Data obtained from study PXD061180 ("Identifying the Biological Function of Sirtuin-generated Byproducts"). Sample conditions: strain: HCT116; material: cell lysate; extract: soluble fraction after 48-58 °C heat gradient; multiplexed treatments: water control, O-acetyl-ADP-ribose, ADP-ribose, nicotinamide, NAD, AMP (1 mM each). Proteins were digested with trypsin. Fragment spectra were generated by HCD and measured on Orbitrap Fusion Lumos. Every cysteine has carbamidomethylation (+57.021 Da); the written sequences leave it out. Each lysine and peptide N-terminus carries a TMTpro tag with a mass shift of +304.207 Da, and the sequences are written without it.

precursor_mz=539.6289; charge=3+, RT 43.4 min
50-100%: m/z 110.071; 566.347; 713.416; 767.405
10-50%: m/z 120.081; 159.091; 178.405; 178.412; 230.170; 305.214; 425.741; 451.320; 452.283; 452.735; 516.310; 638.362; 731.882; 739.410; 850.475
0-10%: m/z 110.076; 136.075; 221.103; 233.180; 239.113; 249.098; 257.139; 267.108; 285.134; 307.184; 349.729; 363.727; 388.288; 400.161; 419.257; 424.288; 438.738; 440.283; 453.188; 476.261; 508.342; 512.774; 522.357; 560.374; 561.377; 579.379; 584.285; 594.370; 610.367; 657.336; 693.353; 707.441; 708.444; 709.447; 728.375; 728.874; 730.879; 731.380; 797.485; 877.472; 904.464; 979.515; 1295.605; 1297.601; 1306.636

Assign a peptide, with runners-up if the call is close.
FWEHFDK
Chance of being right: 99%

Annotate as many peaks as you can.
110.071 = imm(H), 120.081 = imm(F), 159.091 = imm(W), 239.113 = internal-EH-CO, 249.098 = internal-EH-H2O, 257.139 = internal-HF-CO, 267.108 = internal-EH, 285.134 = internal-HF, 305.214 = cleaved tag, 400.161 = internal-HFD, 424.288 = a1, 425.741 = y4^2+, 451.320 = y1, 452.283 = b1, 452.735 = b4^2+, 453.188 = internal-WEH, 566.347 = y2, 610.367 = a2, 638.362 = b2, 713.416 = y3, 739.410 = a3, 767.405 = b3, 850.475 = y4, 904.464 = b4, 979.515 = y5